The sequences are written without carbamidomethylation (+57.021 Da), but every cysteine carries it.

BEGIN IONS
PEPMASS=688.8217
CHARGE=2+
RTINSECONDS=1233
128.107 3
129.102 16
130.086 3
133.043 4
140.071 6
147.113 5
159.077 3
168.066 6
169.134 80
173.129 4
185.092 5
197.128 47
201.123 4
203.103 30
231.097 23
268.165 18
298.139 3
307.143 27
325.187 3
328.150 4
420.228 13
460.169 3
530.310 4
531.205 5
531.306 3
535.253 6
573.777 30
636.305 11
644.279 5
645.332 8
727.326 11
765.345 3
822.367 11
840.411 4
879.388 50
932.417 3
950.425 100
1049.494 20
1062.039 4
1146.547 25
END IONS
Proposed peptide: TEPVAGGETDICK
Confidence: 99%
Mods: only the fixed ones; Elemental formula: C56H93N15O23S; Intensity explained: 87%; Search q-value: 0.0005; Specificity: one end was not made by the enzyme; Order taken from the database: T1-E2
Labelled peaks: 129.102 y1-H2O, 130.086 y1-NH3, 133.043 immonium C(cam), 147.113 y1, 169.134 PV-CO internal, 197.128 PV internal, 203.103 a2, 231.097 b2, 268.165 PVA internal, 307.143 y2, 325.187 PVAG internal, 328.150 b3, 420.228 y3, 535.253 y4, 573.777 y11^2, 636.305 y5, 765.345 y6, 822.367 y7, 879.388 y8, 932.417 y9-H2O, 950.425 y9, 1049.494 y10, 1146.547 y11

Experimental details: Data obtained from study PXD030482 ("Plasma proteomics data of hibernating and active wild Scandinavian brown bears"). The sample was obtained from Ursus arctos arctos. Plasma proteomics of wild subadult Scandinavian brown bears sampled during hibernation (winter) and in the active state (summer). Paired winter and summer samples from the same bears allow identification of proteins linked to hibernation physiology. EDTA plasma denatured with deoxycholate, reduced, alkylated, 50K MWCO filtration, permeate trypsin digested, StageTip desalted; nanoLC (C18, 60 min gradient) Q Exactive HF, data-dependent top-20 HCD, positive mode. Sample details: material: blood plasma (EDTA); extract: 50K MWCO filter permeate. Digestion of the proteins employed trypsin. Setup: Q Exactive HF, HCD.